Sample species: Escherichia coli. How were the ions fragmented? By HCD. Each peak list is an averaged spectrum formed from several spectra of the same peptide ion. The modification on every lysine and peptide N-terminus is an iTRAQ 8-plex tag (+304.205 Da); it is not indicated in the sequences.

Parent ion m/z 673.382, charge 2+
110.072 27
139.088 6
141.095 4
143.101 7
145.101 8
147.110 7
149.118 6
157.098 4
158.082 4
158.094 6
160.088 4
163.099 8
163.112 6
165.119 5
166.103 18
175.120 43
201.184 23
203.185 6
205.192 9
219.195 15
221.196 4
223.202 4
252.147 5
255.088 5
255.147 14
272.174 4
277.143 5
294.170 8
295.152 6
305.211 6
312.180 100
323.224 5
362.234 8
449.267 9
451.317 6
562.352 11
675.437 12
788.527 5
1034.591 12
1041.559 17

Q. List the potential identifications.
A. GSLLIMDHR - 99%

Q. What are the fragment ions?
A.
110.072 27 immonium H
139.088 6 unknown
141.095 4 unknown
143.101 7 unknown
145.101 8 unknown
147.110 7 unknown
149.118 6 unknown
157.098 4 unknown
158.082 4 unknown
158.094 6 y1-NH3
160.088 4 unknown
163.099 8 unknown
163.112 6 unknown
165.119 5 unknown
166.103 18 unknown
175.120 43 y1
201.184 23 unknown
203.185 6 unknown
205.192 9 unknown
219.195 15 unknown
221.196 4 unknown
223.202 4 unknown
252.147 5 unknown
255.088 5 unknown
255.147 14 unknown
272.174 4 unknown
277.143 5 unknown
294.170 8 y2-H2O
295.152 6 y2-NH3
305.211 6 whole tag
312.180 100 y2
323.224 5 unknown
362.234 8 b1
449.267 9 b2
451.317 6 unknown
562.352 11 b3
675.437 12 b4
788.527 5 b5
1034.591 12 b7
1041.559 17 unknown